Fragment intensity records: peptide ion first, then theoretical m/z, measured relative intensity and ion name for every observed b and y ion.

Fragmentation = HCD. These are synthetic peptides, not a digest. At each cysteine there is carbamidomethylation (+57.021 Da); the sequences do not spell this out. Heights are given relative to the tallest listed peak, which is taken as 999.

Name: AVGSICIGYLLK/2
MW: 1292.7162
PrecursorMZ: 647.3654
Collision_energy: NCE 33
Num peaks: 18
147.113 335 y1
171.113 652 b2
228.134 177 b3
260.197 373 y2
315.166 158 b4
373.281 240 y3
428.250 17 b5
433.744 30 y7^2
490.286 24 y8^2
536.344 124 y4
588.281 25 b6
593.366 647 y5
706.450 374 y6
866.480 873 y7
921.450 27 b9
979.565 270 y8
1066.597 215 y9
1123.618 999 y10

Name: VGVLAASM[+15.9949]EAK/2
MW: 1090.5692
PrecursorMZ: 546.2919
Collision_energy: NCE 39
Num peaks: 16
147.113 147 y1
157.097 720 b2
218.150 406 y2
256.166 999 b3
326.652 5 y6^2
347.193 220 y3
418.713 11 y8^2
440.287 12 b5
494.228 164 y4
581.260 364 y5
652.297 565 y6
723.334 805 y7
745.391 17 b8
836.418 368 y8
935.487 22 y9
992.508 92 y10

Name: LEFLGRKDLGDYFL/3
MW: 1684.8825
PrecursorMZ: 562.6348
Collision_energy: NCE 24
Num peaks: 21
132.102 607 y1
243.134 316 b2
279.170 154 y2
390.202 165 b3
480.269 8 b8^2
503.286 54 b4
536.811 9 b9^2
560.308 12 b5
565.322 14 b10^2
592.309 17 y10^2
622.835 133 b11^2
648.851 23 y11^2
704.367 934 b12^2
716.409 23 b6
722.385 305 y12^2
777.901 999 b13^2
786.906 119 y13^2
959.531 12 b8
1072.615 8 b9
1129.636 7 b10
1244.663 7 b11

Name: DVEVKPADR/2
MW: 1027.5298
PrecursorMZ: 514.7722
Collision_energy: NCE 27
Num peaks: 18
175.119 246 y1
215.103 446 b2
229.622 4 y4^2
290.146 9 y2
293.669 55 y5^2
343.203 192 y6^2
344.145 836 b3
361.183 16 y3
407.725 579 y7^2
443.214 198 b4
457.259 480 y8^2
458.236 999 y4
571.309 7 b5
586.331 522 y5
685.399 310 y6
739.398 5 b7
814.442 239 y7
854.425 72 b8

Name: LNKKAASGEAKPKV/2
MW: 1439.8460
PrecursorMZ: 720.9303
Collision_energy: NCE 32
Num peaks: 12
228.134 269 b2
343.234 893 y3
471.329 319 y4
484.324 207 b4
555.361 208 b5
607.367 492 y12^2
662.391 288 b13^2
815.462 228 y8
886.499 402 y9
957.536 999 y10
1085.631 556 y11
1098.627 475 b11

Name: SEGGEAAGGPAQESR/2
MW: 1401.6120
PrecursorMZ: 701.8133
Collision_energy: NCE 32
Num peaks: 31
175.119 33 y1
217.082 140 b2
262.151 110 y2
274.103 66 b3
331.125 63 b4
372.685 8 y7^2
391.194 80 y3
401.196 13 y8^2
436.715 16 y9^2
460.167 69 b5
472.233 17 y10^2
519.252 58 y4
531.205 51 b6
536.755 3 y11^2
565.265 2 y12^2
590.289 16 y5
593.776 11 y13^2
602.242 33 b7
659.263 14 b8
687.342 227 y6
716.285 13 b9
744.363 263 y7
801.385 999 y8
872.422 624 y9
884.374 5 b11
943.459 449 y10
1012.433 4 b12
1072.502 58 y11
1129.523 42 y12
1141.476 3 b13
1186.545 122 y13

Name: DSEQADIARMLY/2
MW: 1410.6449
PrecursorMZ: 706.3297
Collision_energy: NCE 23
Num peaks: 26
182.081 317 y1
203.066 56 b2
295.165 222 y2
332.109 108 b3
426.206 77 y3
460.167 225 b4
493.731 999 b9^2
531.205 258 b5
540.779 91 y9^2
559.251 514 b10^2
582.307 286 y4
605.300 71 y10^2
615.793 397 b11^2
646.231 153 b6
648.816 7 y11^2
653.344 537 y5
759.316 156 b7
766.428 211 y6
830.353 92 b8
881.455 575 y7
952.492 566 y8
986.454 365 b9
1080.551 200 y9
1117.494 754 b10
1209.593 27 y10
1230.578 289 b11

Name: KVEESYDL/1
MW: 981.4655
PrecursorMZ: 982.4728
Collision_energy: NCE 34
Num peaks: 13
132.102 21 y1
228.171 251 b2
247.129 244 y2
357.213 733 b3
410.192 169 y3
486.256 574 b4
497.224 98 y4
573.288 477 b5
626.267 49 y5
736.351 501 b6
755.309 70 y6
851.378 999 b7
854.378 27 y7